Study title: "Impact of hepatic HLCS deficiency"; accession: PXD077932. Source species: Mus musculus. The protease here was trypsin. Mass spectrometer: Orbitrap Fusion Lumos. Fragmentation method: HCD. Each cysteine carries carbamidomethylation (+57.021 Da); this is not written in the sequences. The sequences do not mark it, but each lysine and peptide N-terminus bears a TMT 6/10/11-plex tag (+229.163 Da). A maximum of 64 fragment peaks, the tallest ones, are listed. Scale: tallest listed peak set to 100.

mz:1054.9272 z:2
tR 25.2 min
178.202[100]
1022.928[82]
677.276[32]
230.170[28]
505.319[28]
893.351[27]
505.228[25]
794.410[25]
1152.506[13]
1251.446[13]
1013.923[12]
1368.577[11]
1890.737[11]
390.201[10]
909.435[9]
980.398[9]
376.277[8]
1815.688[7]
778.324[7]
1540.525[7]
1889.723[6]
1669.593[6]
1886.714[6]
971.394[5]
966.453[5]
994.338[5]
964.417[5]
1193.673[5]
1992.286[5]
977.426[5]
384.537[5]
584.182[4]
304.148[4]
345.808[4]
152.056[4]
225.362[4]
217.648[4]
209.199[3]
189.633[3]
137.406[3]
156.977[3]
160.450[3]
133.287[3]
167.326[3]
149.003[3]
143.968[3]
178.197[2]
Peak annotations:
  230.170 tag ion
  376.277 y1
  390.201 b1
  505.228 b2
  505.319 y2
  677.276 b4
  778.324 b5
  794.410 y5
  893.351 b6
  909.435 y6
  1022.928 precursor-CH4SO++
  1152.506 y8-CH4SO
  1251.446 b9-CH4SO
  1368.577 y10-CH4SO
Top candidate: CDGDTDCM(ox)DSSDEK (prob. 99%)
PTMs: oxidation on M8; Molecular formula: C74[13C]8H131N19[15N]2O37S3; Calculated monoisotopic mass: 2107.8386 Da; Precursor mass error: +0.6 ppm; Bond coverage: 9 of 13; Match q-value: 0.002; Protein: Prolow-density lipoprotein receptor-related protein 1 (Lrp1, Q91ZX7); Location: 1083-1096; Neutral mass: 2107.840 Da